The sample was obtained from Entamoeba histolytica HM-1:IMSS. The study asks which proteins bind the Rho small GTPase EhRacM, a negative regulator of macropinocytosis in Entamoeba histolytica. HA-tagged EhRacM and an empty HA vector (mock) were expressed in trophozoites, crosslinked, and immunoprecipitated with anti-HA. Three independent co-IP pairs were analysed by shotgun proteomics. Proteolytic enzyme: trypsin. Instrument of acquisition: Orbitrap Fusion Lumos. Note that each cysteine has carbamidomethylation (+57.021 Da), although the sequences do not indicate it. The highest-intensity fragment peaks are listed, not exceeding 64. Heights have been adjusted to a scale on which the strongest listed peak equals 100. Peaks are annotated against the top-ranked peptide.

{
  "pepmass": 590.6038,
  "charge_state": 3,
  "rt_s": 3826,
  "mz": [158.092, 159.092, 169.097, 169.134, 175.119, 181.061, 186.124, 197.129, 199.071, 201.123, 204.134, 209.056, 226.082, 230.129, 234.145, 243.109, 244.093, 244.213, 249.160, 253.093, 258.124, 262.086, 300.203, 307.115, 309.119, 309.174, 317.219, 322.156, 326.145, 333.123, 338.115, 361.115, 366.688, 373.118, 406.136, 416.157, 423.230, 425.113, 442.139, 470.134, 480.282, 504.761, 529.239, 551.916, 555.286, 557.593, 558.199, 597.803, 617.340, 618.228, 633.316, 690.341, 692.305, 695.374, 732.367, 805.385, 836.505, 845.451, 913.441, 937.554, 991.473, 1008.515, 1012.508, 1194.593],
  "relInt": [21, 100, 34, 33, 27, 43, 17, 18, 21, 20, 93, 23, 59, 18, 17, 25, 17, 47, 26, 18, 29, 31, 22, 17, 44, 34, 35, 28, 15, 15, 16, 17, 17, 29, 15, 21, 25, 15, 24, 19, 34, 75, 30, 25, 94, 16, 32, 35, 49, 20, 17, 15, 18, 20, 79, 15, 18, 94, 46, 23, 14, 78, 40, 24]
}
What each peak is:
204.13: y2
317.22: y3
480.28: y4
617.34: y5
309.17: y5^2
732.37: y6
366.69: y6^2
845.45: y7
423.23: y7^2
1008.52: y8
504.76: y8^2
1194.59: y9
597.80: y9^2
633.32: y10^2
690.34: y11^2
244.09: b2
186.12: y2-18
226.08: b2-18
373.12: b3-18
558.20: b5-18
230.13: int. AW-28
253.09: int. DH
258.12: int. AW
262.09: int. NM(+15.99)
333.12: int. M(+15.99)NA
416.16: int. DHY
529.24: int. YLDH
159.09: Imm-W
Best hit: ENM(+15.99)NAWYLDHYLGK [99%]
Mods: oxidation on M3; Theoretical neutral mass: 1768.7879 Da; Bond coverage: 11 of 13; Protein: Phospholipase B-like (EHI_118820, C4LYN0); Residues: 91-104; Species: Entamoeba histolytica